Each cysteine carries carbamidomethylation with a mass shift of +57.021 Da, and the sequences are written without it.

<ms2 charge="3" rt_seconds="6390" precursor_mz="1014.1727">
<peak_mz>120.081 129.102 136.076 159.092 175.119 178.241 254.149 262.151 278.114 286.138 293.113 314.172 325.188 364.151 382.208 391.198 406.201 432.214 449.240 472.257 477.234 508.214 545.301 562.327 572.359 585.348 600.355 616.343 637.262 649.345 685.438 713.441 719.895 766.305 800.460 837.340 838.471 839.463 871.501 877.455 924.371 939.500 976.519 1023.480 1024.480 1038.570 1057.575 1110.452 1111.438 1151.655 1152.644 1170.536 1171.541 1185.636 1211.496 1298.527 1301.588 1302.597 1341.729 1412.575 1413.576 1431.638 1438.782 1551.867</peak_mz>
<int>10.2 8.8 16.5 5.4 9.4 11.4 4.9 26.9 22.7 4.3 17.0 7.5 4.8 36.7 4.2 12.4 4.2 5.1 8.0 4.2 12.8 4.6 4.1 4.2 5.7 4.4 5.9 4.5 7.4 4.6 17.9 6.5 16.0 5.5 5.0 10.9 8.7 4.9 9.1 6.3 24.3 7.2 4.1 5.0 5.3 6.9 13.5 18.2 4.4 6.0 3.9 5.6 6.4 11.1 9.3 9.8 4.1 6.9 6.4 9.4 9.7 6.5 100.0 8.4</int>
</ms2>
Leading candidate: YNLLEGIKPGGIFLLNSTWSAEEMDSR
Est. probability: 99%
Formula: C136H210N34O43S
Calculated monoisotopic mass: 3039.5012 Da
Explained intensity: 33%
Backbone bonds with an ion: 13 of 26
Source protein: Pyruvate:ferredoxin oxidoreductase (Moth_0064, Q2RMD6)
Species: Moorella thermoacetica
Labelled peaks: {"120.08": "imm. F", "136.08": "imm. Y", "159.09": "imm. W", "175.12": "y1+", "262.15": "y2+", "278.11": "b2+", "325.19": "PGGI internal", "391.20": "b3+", "472.26": "PGGIF internal", "508.21": "y4+", "637.26": "y5+", "766.31": "y6+", "837.34": "y7+", "924.37": "y8+", "1110.45": "y9+", "1211.50": "y10+", "1298.53": "y11+", "1412.58": "y12+", "1413.58": "y12+ isotope"}
Probably mixed in: YEALLPGVQWADIGQVLR [z=2] - b2+ 293.11, b3+ 364.15, b4+ 477.23, y6+ 685.44, y7+ 800.46, y8+ 871.50, y9+ 1057.58, y10+ 1185.64, y12+ 1341.73, y13+ 1438.78, y14+ 1551.87

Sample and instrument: Sample organism: Moorella thermoacetica ATCC 39073. Sample details: strain: ATCC 39073. enzyme=trypsin. Spectra from Orbitrap Fusion Lumos, fragmentation method HCD.